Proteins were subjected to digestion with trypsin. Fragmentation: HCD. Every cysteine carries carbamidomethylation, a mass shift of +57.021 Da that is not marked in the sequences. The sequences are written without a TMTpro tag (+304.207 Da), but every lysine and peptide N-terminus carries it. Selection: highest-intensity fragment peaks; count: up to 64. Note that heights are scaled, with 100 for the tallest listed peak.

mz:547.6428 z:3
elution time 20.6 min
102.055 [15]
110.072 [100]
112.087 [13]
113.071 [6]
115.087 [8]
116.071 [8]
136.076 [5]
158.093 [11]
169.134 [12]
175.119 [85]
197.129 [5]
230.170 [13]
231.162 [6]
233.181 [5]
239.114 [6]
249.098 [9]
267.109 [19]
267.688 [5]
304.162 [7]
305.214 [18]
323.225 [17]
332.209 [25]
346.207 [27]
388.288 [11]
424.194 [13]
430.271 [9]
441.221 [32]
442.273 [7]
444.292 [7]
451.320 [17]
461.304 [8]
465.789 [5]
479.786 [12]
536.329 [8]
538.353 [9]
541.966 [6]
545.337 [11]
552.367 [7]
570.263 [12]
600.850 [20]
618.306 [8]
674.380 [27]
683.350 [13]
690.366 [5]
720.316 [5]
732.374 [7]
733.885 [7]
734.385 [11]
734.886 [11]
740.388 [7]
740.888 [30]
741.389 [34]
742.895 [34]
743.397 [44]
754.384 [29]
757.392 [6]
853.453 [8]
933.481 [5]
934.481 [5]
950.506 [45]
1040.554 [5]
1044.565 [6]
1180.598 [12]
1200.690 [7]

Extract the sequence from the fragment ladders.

Precursor m/z 547.6428, charge 3+, neutral mass 1639.907 Da.

Starting from water plus a proton (19.018), the y series reads from the C-terminus:
y1 175.119: +156.101 = R
y2 304.162: +129.043 = E
y3 441.221: +137.059 = H
y4 570.263: +129.042 = E
y5 683.350: +113.087 = L/I
y6 754.384: +71.034 = A
y7 853.453: +99.069 = V
y8 950.506: +97.053 = P
y10 1180.598: +230.092 = a gap, perhaps E + T, or M + V
The whole peptide (MH+) lies 460.32 above the last y ion, matching R with the terminal +304.21

From these steps alone: R<230.092>PVALEHER. L = Leu or Ile.

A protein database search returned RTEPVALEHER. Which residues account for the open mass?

The gap of 230.092 is TE, calculated 230.090.
Whole peptide: calculated 1639.897 Da, measured 1639.907.

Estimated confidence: 99%
Annotation:
imm. H 110.072
y1+ 175.119
y8+ 950.506
y3+ 441.221
y6+ 754.384
b3++ 346.207
b3-NH3+ 674.380
b8++ 600.850
internal-EH 267.109
tag ion 305.214
imm. E 102.055
y3-NH3+ 424.194
y5+ 683.350
imm. R-NH3 112.087
y4+ 570.263
internal-PV-CO 169.134
b6++ 479.786
y10+ 1180.598
b2-NH3+ 545.337
y1-NH3+ 158.093
internal-EH-H2O 249.098
b7++ 536.329
y7+ 853.453
b8+ 1200.690
y2+ 304.162
p-NH3+++ 541.966
b1++ 231.162
internal-EH-CO 239.114
y8-NH3+ 13C 934.481
y8-NH3+ 933.481
internal-PV 197.129